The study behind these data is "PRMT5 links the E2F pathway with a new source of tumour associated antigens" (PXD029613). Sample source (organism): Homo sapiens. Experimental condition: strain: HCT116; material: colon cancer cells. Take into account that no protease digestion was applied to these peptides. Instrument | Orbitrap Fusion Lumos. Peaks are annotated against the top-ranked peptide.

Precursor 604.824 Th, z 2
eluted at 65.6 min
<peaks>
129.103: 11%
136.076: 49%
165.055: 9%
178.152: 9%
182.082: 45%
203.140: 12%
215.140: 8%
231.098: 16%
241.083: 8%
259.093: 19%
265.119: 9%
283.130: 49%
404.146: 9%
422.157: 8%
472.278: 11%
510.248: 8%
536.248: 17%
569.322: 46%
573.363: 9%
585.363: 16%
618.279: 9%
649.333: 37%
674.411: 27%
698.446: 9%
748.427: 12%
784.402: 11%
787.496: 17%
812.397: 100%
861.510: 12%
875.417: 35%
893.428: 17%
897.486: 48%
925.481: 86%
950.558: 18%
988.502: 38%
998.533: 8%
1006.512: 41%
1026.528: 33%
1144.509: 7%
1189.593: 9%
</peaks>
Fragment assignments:
203.140: y2 +LA
573.363: y5 +KEL
674.411: y6 +T
787.496: y7 +L
950.558: y8 +Y
259.093: b2 +EE
422.157: b3 +Y
893.428: b7
1006.512: b8 +L
241.083: b2-H2O
404.146: b3-H2O
618.279: b5-H2O
875.417: b7-H2O
988.502: b8-H2O
231.098: a2
472.278: int. LTKE
136.076: Imm-Y
Candidate: EEYLTKELLA
ID confidence: secure, 99%
Close rivals: none in contention
Modified residues: none
Elemental formula: C55H89N11O19
Calculated monoisotopic mass: 1207.6336 Da
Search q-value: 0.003
Protein: BAG family molecular chaperone regulator 3 (BAG3, O95817)
Taxon: Homo sapiens
Measured neutral mass: 1207.633 Da
Order not shown by the fragments: K6-E7, L9-A10